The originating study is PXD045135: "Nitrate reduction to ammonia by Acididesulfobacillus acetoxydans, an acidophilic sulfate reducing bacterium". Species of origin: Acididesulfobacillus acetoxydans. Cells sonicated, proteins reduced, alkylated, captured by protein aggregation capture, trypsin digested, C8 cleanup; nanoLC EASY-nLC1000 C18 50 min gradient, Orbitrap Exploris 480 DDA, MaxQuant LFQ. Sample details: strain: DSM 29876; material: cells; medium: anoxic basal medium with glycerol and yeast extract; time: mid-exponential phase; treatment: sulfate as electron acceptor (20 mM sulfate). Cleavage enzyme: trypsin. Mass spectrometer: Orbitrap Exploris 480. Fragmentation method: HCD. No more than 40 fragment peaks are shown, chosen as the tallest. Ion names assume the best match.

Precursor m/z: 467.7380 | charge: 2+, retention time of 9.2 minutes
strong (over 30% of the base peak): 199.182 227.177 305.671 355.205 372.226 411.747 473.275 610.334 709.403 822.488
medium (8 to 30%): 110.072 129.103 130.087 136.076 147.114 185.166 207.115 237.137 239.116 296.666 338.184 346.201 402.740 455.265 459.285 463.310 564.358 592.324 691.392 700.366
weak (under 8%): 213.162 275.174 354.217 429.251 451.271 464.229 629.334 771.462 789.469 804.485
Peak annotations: y5 at 629.334, y6 at 700.366, y3-17 at 354.217, a2 at 207.115, immonium Y at 136.076
Candidates, best first:
* AYAEEPVR	0.90
Modified residues: none | Molecular formula: C41H63N11O14 | Monoisotopic mass: 933.4556 Da | Mass error: +6.3 ppm | Intensity explained: 5% | Backbone bonds with an ion: 2 of 7 | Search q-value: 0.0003
Apparently also in the isolation window: ILVHTPGAK/2 at m/z 468.29, with y1 at 147.114, b2 at 227.177, y3 at 275.174, y4 at 372.226, y5 at 473.275, y6 at 610.334, y7 at 709.403, y8 at 822.488